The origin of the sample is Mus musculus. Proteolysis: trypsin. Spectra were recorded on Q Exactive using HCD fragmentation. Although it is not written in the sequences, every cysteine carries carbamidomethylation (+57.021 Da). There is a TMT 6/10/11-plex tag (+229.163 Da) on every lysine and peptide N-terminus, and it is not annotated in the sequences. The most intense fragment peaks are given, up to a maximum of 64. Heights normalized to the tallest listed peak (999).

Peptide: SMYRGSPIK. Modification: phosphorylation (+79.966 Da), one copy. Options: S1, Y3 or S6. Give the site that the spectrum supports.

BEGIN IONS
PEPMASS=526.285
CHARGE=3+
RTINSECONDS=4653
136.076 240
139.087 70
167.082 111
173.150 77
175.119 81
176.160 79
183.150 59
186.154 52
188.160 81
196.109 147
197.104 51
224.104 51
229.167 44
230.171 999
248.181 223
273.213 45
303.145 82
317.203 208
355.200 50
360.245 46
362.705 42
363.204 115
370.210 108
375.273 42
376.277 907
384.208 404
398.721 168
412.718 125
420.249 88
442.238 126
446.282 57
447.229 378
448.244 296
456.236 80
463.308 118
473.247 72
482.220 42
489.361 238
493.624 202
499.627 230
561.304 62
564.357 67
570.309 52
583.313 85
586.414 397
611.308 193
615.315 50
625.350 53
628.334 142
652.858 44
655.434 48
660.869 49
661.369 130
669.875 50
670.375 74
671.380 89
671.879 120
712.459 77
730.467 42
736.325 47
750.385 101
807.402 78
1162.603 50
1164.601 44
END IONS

On the basis of b4++ at 384.208, b5++ at 412.718 and b3 at 611.308, the site that fits is S6, not Y3. b1 at 317.203, b4++ at 384.208 and b2 at 448.244: consistent with S6, not with S1. The site is S6, and the peptide is written SMYRGS(ph)PIK.

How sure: almost certain, 99%
Peak annotations:
- 136.076: Imm-Y
- 230.171: whole tag
- 317.203: b1
- 376.277: y1
- 384.208: b4++
- 412.718: b5++
- 420.249: a2
- 447.229: b6-H3PO4++
- 448.244: b2
- 489.361: y2
- 493.624: parent-H3PO4+++
- 583.313: a3
- 586.414: y3
- 611.308: b3
- 655.434: y4-H3PO4
- 712.459: y5-H3PO4
- 750.385: b4-NH3
- 807.402: b5-NH3